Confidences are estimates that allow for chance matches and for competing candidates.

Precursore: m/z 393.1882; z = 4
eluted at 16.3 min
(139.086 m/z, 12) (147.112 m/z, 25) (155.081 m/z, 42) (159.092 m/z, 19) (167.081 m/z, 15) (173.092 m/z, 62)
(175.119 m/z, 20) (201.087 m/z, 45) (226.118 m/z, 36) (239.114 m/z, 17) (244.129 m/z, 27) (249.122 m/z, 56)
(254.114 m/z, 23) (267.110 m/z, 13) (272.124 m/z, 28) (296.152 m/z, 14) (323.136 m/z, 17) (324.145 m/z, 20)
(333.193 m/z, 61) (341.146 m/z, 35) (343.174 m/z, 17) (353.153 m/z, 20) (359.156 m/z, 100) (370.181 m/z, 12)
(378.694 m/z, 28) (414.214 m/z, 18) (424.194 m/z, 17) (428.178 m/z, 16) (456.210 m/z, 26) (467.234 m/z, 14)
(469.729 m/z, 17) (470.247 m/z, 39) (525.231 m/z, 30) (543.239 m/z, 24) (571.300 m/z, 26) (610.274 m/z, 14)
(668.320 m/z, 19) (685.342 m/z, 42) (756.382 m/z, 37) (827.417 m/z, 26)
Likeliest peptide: DKDPSAEAANTHWK
Confidence in the match: almost certain, 99%
PTMs: none
Calculated mass: 1568.7219 Da
Mass error: +1.1 ppm
Intensity explained: 78%
Bonds covered: 11 of 13
Species: Mus musculus
Precursor neutral mass: 1568.724 Da
Order not fixed by the main ion series: D1-K2, A6-E7
Matched peaks:
147.112 → y1
333.193 → y2
470.247 → y3
571.300 → y4
685.342 → y5
343.174 → y5++
756.382 → y6
378.694 → y6++
827.417 → y7
414.214 → y7++
244.129 → b2
359.156 → b3
456.210 → b4
543.239 → b5
272.124 → b5++
668.320 → y5-NH3
370.181 → y6-NH3++
469.729 → y8-H2O++
226.118 → b2-H2O
341.146 → b3-H2O
525.231 → b5-H2O
610.274 → b12-H2O++
173.092 → internal AE-CO
201.087 → internal AE
239.114 → internal TH
296.152 → internal HW-CO
324.145 → internal HW
424.194 → internal ANTH
159.092 → W immonium

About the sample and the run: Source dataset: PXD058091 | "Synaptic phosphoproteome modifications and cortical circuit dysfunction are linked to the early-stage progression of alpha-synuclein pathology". The analysed material came from Mus musculus. The sample: strain: C57; material: sensorimotor cortex homogenate; treatment: alpha-synuclein preformed fibrils; time: 3 months post-injection; extract: phosphopeptide enrichment (PolyMAC). For digestion, trypsin was used. The instrument in this experiment was Orbitrap Fusion Lumos; ions were fragmented by HCD.